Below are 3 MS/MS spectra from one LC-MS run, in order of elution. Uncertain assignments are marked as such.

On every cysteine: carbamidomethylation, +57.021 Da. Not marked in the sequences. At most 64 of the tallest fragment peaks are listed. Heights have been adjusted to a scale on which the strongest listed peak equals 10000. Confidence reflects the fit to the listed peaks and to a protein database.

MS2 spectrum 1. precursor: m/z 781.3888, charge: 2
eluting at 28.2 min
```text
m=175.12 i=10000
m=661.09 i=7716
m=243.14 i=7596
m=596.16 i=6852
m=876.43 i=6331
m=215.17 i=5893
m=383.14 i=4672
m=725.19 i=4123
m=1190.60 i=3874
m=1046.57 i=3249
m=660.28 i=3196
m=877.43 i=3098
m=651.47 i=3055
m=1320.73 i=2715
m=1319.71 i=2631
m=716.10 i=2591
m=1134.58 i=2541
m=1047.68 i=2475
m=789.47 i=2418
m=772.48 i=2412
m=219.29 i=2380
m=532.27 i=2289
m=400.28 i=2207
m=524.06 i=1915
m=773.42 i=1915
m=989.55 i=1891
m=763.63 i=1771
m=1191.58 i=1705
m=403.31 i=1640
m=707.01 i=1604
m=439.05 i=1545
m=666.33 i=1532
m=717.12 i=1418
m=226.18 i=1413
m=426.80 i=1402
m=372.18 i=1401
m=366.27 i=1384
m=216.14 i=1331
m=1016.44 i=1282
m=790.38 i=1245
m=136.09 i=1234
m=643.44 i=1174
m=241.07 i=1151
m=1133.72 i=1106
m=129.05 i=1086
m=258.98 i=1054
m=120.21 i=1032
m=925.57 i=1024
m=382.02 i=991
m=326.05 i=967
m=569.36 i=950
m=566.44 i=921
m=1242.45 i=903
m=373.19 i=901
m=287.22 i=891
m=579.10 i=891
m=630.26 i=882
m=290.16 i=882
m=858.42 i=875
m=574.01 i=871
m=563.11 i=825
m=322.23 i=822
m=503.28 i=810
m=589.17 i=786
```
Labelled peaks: 175.12 = y1, 215.17 = a2, 226.18 = b2-NH3, 243.14 = b2, 290.16 = y2, 372.18 = b3, 403.31 = y3, 524.06 = y9^2+, 532.27 = y4, 596.16 = y11^2+, 651.47 = y12-H2O^2+, 660.28 = y12^2+, 725.19 = y13^2+, 772.48 = parent-H2O^2+, 789.47 = y6, 790.38 = y6 isotope, 858.42 = y7-H2O, 876.43 = y7, 877.43 = y7 isotope, 989.55 = y8, 1046.57 = y9, 1047.68 = y9 isotope, 1133.72 = y10, 1190.60 = y11, 1191.58 = y11 isotope, 1319.71 = y12, 1320.73 = y12 isotope
ID: IQ[+0.9840]EGSGLSKEEIDR
Match confidence: almost certain
PTMs: deamidation on Q2 | Monoisotopic mass: 1560.7631 Da | Intensity explained: 60% | Bonds covered: 12 of 13 | Protein's organism: Mycolicibacterium smegmatis

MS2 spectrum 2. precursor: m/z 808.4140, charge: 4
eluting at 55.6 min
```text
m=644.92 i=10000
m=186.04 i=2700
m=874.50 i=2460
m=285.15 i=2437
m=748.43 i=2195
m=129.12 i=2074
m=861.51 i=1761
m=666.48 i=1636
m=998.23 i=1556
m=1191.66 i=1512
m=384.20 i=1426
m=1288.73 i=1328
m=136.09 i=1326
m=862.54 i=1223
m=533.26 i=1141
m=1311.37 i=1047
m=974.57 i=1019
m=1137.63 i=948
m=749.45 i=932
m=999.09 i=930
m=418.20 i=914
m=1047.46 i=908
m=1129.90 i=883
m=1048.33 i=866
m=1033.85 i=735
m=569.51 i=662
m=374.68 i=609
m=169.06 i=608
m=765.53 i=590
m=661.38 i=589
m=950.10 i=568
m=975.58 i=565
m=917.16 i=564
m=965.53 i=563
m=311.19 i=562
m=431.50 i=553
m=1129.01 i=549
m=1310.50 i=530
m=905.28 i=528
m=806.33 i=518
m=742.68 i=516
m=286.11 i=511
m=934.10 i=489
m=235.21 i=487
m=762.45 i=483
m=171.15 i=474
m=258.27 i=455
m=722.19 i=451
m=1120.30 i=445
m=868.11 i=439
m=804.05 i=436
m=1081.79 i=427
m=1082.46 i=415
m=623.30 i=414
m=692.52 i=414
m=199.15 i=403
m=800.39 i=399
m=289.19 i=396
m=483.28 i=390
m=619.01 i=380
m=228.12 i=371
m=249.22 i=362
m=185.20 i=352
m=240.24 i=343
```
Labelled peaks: 136.09 = immonium Y, 169.06 = b2-NH3, 186.04 = b2, 285.15 = b3, 289.19 = y3, 374.68 = y7^2+, 384.20 = b4, 418.20 = y4, 483.28 = b5, 533.26 = y5, 569.51 = y10^2+, 619.01 = y11^2+, 661.38 = y6, 748.43 = y7 or b8-NH3, 765.53 = b8, 861.51 = y8, 862.54 = y8 isotope, 874.50 = y24^3+, 974.57 = y9, 975.58 = y9 isotope, 998.23 = b19^2+, 1047.46 = b20^2+, 1129.01 = b21^2+, 1137.63 = y10
ID: GQVVVKPGTTTPHTEFEGQ[+0.9840]VYILSKDEGGR
Match confidence: more likely than not

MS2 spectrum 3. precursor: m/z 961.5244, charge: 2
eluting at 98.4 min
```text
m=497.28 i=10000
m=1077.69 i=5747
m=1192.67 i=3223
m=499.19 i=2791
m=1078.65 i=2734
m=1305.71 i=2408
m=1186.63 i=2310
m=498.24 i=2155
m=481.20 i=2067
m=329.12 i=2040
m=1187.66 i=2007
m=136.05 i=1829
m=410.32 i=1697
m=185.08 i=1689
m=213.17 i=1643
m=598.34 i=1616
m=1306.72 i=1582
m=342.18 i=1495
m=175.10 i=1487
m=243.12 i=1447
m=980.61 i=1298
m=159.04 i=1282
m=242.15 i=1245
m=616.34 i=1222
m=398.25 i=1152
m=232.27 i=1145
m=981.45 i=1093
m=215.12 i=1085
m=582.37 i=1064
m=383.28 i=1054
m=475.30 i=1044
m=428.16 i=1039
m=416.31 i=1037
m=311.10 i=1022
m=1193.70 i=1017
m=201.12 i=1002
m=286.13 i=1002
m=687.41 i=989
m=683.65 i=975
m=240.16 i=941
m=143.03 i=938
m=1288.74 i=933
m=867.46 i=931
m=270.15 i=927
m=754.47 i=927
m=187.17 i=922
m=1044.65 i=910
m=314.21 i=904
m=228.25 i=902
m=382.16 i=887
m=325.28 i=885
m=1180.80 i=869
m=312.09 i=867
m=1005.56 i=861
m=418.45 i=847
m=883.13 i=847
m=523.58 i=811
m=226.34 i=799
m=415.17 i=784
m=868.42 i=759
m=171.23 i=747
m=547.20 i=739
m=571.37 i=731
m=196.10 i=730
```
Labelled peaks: 171.23 = b2-H2O, 175.10 = y1, 270.15 = b3-H2O, 311.10 = y3-H2O, 329.12 = y3, 382.16 = y4-H2O, 428.16 = b5-H2O, 497.28 = y5, 498.24 = y5 isotope, 499.19 = b6-H2O, 598.34 = b7-H2O, 616.34 = b7, 754.47 = y8, 867.46 = y9, 980.61 = y10, 1077.69 = y11, 1078.65 = y11 isotope, 1192.67 = y12, 1193.70 = y12 isotope, 1288.74 = y13-NH3, 1305.71 = y13, 1306.72 = y13 isotope
ID: STVSAAVLDPLLAADPAGPR isolated at M+1
Match confidence: almost certain
PTMs: none | Monoisotopic mass: 1920.0316 Da | Intensity explained: 50% | Bonds covered: 9 of 19 | Protein's organism: Mycolicibacterium smegmatis

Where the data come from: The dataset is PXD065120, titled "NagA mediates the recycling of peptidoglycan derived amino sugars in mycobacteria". Sample origin: Mycolicibacterium smegmatis. Whole-cell proteomics of Mycobacterium smegmatis wild type and a nagA deletion mutant grown in 7H9 medium to mid-exponential phase. The study asks how loss of the GlcNAc-6-P deacetylase NagA changes cell wall related protein abundance. Sample details: material: whole cells; medium: Middlebrook 7H9; time: mid-exponential phase (OD600 0.8); genotype: nagA deletion mutant. Peptides were produced with trypsin as the protease. Acquisition instrument: Orbitrap Fusion. The fragment scans are low resolution (about ±0.5 m/z).